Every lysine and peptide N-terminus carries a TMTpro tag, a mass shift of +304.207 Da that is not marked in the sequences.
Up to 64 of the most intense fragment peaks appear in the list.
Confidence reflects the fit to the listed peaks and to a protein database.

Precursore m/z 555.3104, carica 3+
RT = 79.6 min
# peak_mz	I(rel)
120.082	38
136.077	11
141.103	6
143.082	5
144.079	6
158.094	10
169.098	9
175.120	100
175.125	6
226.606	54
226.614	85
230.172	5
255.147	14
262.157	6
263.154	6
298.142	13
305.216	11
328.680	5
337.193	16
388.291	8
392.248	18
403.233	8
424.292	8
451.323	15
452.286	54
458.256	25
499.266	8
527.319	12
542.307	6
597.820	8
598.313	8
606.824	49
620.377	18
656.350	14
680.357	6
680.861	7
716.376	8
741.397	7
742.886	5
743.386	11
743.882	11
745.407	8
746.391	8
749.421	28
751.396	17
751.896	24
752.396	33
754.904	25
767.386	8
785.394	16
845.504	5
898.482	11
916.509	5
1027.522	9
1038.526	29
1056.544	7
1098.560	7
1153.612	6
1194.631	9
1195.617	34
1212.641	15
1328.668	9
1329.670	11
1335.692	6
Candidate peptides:
1. FPAELENRIDR, 0.99
Mods: only the fixed ones | Calculated monoisotopic mass: 1662.9014 Da | Share of listed intensity explained: 53% | Measured neutral mass: 1662.909 Da
What each peak is: y1 = 175.120 | b1 = 452.286 | y10^2 = 606.824 | imm F = 120.082 | y10-NH3 = 1195.617 | b4 = 749.421 | y7^2 = 458.256 | b3 = 620.377 | y6-NH3 = 785.394 | y5^2 = 337.193 | y10 = 1212.641 | y5-NH3 = 656.350 | internal PAE = 298.142 | y7-NH3 = 898.482 | tag ion = 305.216 | y1-NH3 = 158.094 | y10-H2O = 1194.631 | internal PA = 169.098 | y8-NH3 = 1027.522 | internal NRID = 499.266 | b10^2 = 745.407 | y3 = 403.233 | y10-NH3^2 = 598.313 | a1 = 424.292 | y10-H2O^2 = 597.820 | y9-NH3 = 1098.560 | internal PA-CO = 141.103 | y4-NH3 = 542.307 | y5-NH3^2 = 328.680

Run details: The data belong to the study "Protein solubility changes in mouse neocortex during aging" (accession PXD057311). The sample was sourced from Mus musculus. The study examines how protein solubility changes in mouse neocortex during aging, profiling the insoluble proteome (insolubilome) as a readout of proteostasis. Neocortex tissue fractions from mice of different ages were labelled with 18-plex TMT, pooled and fractionated, so every run contains all conditions. Conditions of this sample: run type: fraction series; material: neocortex; fraction: basic pH fraction 64. The proteins had been digested by trypsin. Precursors were fragmented using HCD; instrument: Orbitrap Exploris 480.